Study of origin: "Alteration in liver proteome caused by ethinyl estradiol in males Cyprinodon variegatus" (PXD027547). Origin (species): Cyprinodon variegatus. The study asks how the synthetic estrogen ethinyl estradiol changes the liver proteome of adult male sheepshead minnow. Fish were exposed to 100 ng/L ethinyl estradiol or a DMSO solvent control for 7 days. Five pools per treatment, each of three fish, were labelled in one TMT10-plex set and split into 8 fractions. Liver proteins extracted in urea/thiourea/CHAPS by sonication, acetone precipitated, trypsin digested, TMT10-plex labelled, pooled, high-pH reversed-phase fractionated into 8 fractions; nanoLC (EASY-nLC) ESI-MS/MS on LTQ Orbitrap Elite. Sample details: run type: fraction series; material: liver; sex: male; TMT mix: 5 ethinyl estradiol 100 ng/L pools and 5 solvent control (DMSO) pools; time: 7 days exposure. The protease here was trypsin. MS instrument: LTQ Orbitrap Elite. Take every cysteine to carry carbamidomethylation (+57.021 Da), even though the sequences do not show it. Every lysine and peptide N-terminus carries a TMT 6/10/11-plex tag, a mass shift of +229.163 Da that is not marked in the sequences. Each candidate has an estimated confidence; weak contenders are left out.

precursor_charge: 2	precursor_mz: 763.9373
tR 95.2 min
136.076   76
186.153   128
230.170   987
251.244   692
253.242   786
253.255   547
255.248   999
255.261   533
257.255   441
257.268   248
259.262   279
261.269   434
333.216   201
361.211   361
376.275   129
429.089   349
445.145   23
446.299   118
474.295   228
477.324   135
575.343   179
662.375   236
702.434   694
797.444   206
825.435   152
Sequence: MLTSYPQTK, 99%
Mods: only the fixed ones
Protein's organism: Cyprinodon variegatus
Observed mass: 1525.860 Da
Order not fixed by the main ion series: P6-Q7
Labelled peaks: 136.08 imm Y, 230.17 tag ion, 333.22 a1, 361.21 b1, 376.28 y1, 446.30 a2, 474.30 b2, 477.32 y2, 575.34 b3, 662.38 b4, 702.43 y4, 797.44 a5, 825.44 b5